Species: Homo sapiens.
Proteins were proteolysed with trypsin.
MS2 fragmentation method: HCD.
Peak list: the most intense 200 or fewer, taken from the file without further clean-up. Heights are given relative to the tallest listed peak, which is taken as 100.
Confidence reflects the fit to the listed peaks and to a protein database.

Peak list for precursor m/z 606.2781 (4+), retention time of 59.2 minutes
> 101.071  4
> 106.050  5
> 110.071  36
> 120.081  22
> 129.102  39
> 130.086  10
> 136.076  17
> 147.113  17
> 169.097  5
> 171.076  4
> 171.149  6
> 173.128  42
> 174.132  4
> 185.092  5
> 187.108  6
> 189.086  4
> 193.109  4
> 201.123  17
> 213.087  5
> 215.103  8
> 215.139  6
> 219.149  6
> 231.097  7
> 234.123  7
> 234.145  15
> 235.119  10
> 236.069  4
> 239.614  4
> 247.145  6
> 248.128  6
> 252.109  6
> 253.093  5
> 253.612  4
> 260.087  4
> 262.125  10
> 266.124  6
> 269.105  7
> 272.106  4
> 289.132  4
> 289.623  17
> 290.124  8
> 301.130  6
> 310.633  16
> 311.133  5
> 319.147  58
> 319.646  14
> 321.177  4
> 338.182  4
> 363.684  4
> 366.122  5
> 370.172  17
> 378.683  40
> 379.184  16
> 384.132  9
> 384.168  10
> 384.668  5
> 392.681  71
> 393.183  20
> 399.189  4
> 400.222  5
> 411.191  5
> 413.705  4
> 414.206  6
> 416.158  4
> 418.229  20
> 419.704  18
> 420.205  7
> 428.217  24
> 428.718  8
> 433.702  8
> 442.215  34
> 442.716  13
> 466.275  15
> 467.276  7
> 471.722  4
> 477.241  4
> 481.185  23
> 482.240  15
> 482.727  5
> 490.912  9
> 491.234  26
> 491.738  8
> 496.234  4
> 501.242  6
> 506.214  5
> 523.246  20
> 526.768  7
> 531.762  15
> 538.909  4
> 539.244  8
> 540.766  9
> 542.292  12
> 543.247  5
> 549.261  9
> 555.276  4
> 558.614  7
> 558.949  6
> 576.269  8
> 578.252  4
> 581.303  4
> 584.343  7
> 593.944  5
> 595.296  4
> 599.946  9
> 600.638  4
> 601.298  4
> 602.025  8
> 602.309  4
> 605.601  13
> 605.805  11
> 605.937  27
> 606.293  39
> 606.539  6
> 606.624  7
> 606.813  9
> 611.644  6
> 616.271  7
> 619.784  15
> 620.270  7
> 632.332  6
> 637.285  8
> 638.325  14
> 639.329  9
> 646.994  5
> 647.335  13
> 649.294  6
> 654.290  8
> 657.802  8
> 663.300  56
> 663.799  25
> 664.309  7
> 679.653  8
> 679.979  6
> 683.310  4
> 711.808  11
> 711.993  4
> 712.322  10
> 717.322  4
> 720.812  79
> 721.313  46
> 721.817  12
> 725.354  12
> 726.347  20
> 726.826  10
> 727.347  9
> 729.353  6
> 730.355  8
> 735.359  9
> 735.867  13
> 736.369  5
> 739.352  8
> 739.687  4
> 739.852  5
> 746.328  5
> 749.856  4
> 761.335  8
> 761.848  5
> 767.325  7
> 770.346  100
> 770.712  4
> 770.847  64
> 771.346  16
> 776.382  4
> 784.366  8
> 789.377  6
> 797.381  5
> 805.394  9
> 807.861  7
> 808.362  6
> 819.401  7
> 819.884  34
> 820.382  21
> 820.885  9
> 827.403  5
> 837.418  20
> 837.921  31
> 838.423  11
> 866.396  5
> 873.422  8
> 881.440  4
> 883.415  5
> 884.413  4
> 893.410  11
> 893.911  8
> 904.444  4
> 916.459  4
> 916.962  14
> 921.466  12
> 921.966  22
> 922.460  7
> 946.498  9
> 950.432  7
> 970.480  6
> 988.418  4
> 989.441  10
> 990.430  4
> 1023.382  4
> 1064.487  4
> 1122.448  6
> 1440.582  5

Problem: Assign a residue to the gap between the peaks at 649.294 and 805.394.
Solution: A gap of 156.100 fits arginine (R), residue mass 156.101.

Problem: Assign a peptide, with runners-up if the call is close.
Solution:
- KC(+57.02)PHNFVVDSSSC(+57.02)VRAC(+57.02)PSSK (90%)

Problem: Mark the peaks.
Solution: 110.071 Imm-H, 120.081 Imm-F, 129.102 y(1)-H2O, 130.086 y(1)-NH3, 147.113 y(1), 185.092 internal PS, 187.108 internal VD-CO, 215.103 internal VD, 219.149 internal FV-CO, 234.145 y(2), 235.119 internal PH, 247.145 internal FV, 252.109 internal HN, 253.612 b(4)-NH3^2, 262.125 b(4)^2, 272.106 b(2)-NH3, 289.132 b(2), 310.633 b(5)-NH3^2, 311.133 b(5)-NH3^2+i, 319.147 b(5)^2, 319.646 b(5)^2+i, 321.177 y(3), 384.168 b(6)-NH3^2, 384.668 b(6)-NH3^2+i, 392.681 b(6)^2, 393.183 b(6)^2+i, 400.222 y(4)-H2O, 416.158 internal AC(+57.02)PS, 418.229 y(4), 433.702 b(7)-NH3^2, 442.215 b(7)^2, 442.716 b(7)^2+i, 506.214 b(4)-NH3, 523.246 b(4), 549.261 b(9)^2, 576.269 y(10)^2, 595.296 internal PHNFV, 602.025 p-NH3^4, 619.784 y(11)^2, 637.285 b(5), 649.294 y(6), 654.290 y(12)-H2O^2, 663.300 y(12)^2, 663.799 y(12)^2+i, 679.653 y(18)^3, 711.808 y(13)-H2O^2, 711.993 y(19)^3, 712.322 y(19)^3+i, 720.812 y(13)^2, 721.313 y(13)^2+i, 721.817 y(13)^2+2i, 761.335 y(14)-H2O^2, 767.325 b(6)-NH3, 770.346 y(14)^2, 770.847 y(14)^2+i, 771.346 y(14)^2+2i, 805.394 y(7), 819.884 y(15)^2, 820.382 y(15)^2+i, 820.885 y(15)^2+2i, 866.396 b(7)-NH3, 883.415 b(7), 884.413 b(7)+i, 893.410 y(16)^2, 893.911 y(16)^2+i, 950.432 y(17)^2, 1064.487 y(9)

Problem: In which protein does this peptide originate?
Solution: Receptor tyrosine-protein kinase erbB-4 (ERBB4, Q15303), residues 292 to 312.

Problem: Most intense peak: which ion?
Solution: The m/z 770.346 peak is y(14)^2, meaning the last 14 residues (VDSSSCVRACPSSK), charge 2+.